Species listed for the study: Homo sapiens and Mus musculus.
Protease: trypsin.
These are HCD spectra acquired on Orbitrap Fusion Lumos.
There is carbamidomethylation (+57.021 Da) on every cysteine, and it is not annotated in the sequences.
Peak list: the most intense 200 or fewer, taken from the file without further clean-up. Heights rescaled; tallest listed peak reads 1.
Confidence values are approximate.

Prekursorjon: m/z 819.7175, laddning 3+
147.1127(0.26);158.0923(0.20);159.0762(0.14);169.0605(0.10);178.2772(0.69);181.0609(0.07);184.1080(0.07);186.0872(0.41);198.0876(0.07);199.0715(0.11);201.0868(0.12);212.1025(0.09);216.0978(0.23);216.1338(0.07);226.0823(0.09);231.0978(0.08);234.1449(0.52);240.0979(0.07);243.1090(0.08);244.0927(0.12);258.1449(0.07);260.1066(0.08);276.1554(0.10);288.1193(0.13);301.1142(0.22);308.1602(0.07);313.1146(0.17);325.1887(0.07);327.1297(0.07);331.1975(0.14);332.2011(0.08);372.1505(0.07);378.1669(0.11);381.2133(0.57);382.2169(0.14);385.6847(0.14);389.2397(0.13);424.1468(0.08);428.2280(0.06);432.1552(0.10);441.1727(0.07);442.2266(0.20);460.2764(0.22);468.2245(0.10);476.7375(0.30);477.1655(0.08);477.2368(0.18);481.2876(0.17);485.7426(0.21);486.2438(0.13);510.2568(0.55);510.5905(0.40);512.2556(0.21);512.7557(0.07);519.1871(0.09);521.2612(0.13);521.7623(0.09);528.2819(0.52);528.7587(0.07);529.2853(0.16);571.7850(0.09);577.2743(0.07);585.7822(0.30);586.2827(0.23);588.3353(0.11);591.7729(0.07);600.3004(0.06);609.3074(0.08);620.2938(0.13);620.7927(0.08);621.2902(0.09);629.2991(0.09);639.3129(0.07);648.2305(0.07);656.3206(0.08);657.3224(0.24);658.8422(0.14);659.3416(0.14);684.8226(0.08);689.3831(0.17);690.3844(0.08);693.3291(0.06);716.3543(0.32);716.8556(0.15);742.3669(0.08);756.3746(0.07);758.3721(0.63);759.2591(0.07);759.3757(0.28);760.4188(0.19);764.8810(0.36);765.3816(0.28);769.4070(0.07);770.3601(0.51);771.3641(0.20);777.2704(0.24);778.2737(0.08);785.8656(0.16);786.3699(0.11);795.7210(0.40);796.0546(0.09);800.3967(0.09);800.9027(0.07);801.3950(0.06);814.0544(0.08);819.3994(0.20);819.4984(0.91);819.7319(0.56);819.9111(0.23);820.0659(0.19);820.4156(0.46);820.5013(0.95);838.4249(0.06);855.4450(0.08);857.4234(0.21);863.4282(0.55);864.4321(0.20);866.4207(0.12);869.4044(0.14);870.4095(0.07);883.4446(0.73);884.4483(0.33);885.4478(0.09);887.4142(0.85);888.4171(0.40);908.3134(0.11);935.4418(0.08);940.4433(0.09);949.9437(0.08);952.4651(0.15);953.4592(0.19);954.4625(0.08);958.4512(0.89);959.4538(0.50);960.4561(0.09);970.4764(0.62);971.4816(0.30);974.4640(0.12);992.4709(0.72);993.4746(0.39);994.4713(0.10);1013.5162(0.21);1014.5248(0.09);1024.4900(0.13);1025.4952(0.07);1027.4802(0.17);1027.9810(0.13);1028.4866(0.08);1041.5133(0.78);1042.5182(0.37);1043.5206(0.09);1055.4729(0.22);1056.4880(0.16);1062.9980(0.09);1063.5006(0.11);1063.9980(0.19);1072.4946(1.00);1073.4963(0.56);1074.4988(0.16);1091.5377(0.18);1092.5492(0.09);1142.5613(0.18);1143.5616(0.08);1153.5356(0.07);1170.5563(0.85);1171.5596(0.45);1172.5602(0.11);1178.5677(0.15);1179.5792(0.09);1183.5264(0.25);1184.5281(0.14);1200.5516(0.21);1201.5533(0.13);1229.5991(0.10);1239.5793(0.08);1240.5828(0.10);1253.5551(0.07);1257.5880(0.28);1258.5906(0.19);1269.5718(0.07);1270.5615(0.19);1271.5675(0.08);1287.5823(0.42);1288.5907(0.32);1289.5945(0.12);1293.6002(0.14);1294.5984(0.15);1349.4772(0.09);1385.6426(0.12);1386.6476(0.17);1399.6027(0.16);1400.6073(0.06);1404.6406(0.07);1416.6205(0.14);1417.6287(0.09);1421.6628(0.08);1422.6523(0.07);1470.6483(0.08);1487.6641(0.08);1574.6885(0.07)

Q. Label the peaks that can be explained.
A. y1+ +K = 147.1127 | y2+ +S = 234.1449 | y3+ +F = 381.2133 | y4+ +F = 528.2819 | y5+ +E = 657.3224 | y6+ +T = 758.3721 | y7+ +E = 887.4142 | y8+ +A = 958.4512 | y9+ +N = 1072.4946 | y10+ +Q = 1200.5516 | y11+ +S = 1287.5823 | y12+ +E = 1416.6205 | y13+ +A = 1487.6641 | y14+ +S = 1574.6885 | b2+ +NP = 212.1025 | b3+ +I = 325.1887 | b4+ +R = 481.2876 | b6+ +CE = 770.3601 | b6++ = 385.6847 | b7+ +L = 883.4446 | b7++ = 442.2266 | b8+ +S = 970.4764 | b8++ = 485.7426 | b9+ +A = 1041.5133 | b9++ = 521.2612 | b10+ +E = 1170.5563 | b10++ = 585.7822 | b11+ +S = 1257.5880 | b11++ = 629.2991 | b12+ +Q = 1385.6426 | b12++ = 693.3291 | b14++ +NA = 785.8656 | y2-H2O+ = 216.1338 | y5-H2O+ = 639.3129 | y7-H2O+ = 869.4044 | y8-H2O+ = 940.4433 | y9-NH3+ = 1055.4729 | y10-NH3+ = 1183.5264 | y10-H2O++ = 591.7729 | y11-H2O+ = 1269.5718 | y11-NH3+ = 1270.5615 | y12-NH3+ = 1399.6027 | y13-NH3+ = 1470.6483 | b3-NH3+ = 308.1602 | b7-NH3+ = 866.4207 | b8-H2O+ = 952.4651 | b8-NH3+ = 953.4592 | b8-H2O++ = 476.7375 | b9-NH3+ = 1024.4900 | b9-H2O++ = 512.2556 | b10-NH3+ = 1153.5356 | b10-NH3++ = 577.2743 | b11-H2O+ = 1239.5793 | b11-H2O++ = 620.2938 | a2+ = 184.1080 | a6+ = 742.3669 | a7+ = 855.4450 | a9+ = 1013.5162 | a10+ = 1142.5613 | a11+ = 1229.5991 | internal NA-CO = 158.0923 | internal SA = 159.0762 | internal NA = 186.0872 | internal SQ-H2O = 198.0876 | internal AE = 201.0868 | internal SQ = 216.0978 | internal ET = 231.0978 | internal QN = 243.1090 | internal SAE = 288.1193 | internal TEF = 378.1669 | internal PIRCE = 656.3206 | internal PIRCEL = 769.4070 | y3+ isotope = 382.2169 | b8-H2O++ isotope = 477.2368 | b8++ isotope = 486.2438 | b9-H2O++ isotope = 512.7557 | b9++ isotope = 521.7623 | y4+ isotope = 529.2853 | b10++ isotope = 586.2827 | b11-H2O++ isotope = 620.7927 | b11-H2O++ 2nd isotope = 621.2902 | y6+ isotope = 759.3757 | b6+ isotope = 771.3641 | b14++ isotope = 786.3699 | y7-H2O+ isotope = 870.4095 | b7+ isotope = 884.4483 | b7+ 2nd isotope = 885.4478 | y7+ isotope = 888.4171 | b8-NH3+ isotope = 954.4625 | y8+ isotope = 959.4538 | y8+ 2nd isotope = 960.4561 | b8+ isotope = 971.4816 | a9+ isotope = 1014.5248 | b9-NH3+ isotope = 1025.4952 | b9+ isotope = 1042.5182 | b9+ 2nd isotope = 1043.5206 | y9+ isotope = 1073.4963 | y9+ 2nd isotope = 1074.4988 | a10+ isotope = 1143.5616 | b10+ isotope = 1171.5596 | b10+ 2nd isotope = 1172.5602 | y10-NH3+ isotope = 1184.5281 | y10+ isotope = 1201.5533 | b11-H2O+ isotope = 1240.5828 | b11+ isotope = 1258.5906 | y11-NH3+ isotope = 1271.5675 | y11+ isotope = 1288.5907 | y11+ 2nd isotope = 1289.5945 | b12+ isotope = 1386.6476 | y12-NH3+ isotope = 1400.6073 | y12+ isotope = 1417.6287

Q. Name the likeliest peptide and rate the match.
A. NPIRCELSAESQNAETEFFSK
Assignment confidence: almost certain

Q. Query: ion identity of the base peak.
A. The ion y9+ gives the peak at m/z 1072.4946; it corresponds to the last 9 residues (NAETEFFSK), charge 1+.

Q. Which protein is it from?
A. SCL-interrupting locus protein (STIL, Q15468, Homo sapiens), residues 349 to 369.

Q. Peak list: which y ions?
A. y1, y2, y3, y4, y5, y6, y7, y8, y9, y10, y11, y12, y13 and y14.

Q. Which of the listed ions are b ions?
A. b2, b3, b4, b6, b7, b8, b9, b10, b11, b12 and b14.